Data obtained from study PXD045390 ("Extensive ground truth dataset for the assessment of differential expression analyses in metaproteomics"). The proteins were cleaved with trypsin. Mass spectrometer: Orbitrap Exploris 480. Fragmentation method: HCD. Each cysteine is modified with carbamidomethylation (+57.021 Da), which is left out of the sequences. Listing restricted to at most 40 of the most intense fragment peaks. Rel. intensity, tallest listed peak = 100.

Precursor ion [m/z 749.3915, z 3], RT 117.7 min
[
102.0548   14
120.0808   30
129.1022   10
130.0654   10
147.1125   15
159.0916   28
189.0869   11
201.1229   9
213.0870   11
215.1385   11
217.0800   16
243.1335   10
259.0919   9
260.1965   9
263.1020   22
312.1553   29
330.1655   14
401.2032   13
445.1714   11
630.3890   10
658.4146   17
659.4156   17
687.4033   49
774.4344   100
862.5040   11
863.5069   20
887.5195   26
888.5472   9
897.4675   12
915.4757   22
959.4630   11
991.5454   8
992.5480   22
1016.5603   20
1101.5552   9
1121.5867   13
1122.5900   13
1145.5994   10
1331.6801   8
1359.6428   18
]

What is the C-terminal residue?
Lysine, i.e. K.

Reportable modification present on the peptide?
No modification to report.

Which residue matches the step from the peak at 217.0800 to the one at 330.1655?
For a gap of 113.0855, the match is leucine or isoleucine (L/I), with residue mass 113.0841.

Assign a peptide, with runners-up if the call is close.
DTLAADKTVWEEISGGAEIIK 0.99

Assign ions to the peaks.
- y1, 147.1125
- y2, 260.1965
- y7, 687.4033
- y8, 774.4344
- y9, 887.5195
- y10, 1016.5603
- y11, 1145.5994
- y12, 1331.6801
- b2, 217.0800
- b3, 330.1655
- b4, 401.2032
- b9, 915.4757
- b10, 1101.5552
- b12, 1359.6428
- y1-H2O, 129.1022
- b3-H2O, 312.1553
- b9-H2O, 897.4675
- a2, 189.0869
- int(TV), 201.1229
- int(TL), 215.1385
- int(EI), 243.1335
- int(EE), 259.0919
- int(WEE), 445.1714
- imm E, 102.0548
- imm W, 159.0916

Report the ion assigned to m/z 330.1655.
m/z 330.1655 is labelled b3, which refers to the first 3 residues (DTL), charge 1+.

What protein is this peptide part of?
Energy-dependent translational throttle protein EttA (ettA, Q1ME07, Rhizobium johnstonii), residues 390 to 410 (not unique: other genes encoding it, 2).

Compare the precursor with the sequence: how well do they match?
Calculated m/z: 749.3899; error: +2.2 ppm.

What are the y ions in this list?
y1, y2, y7, y8, y9, y10, y11 and y12.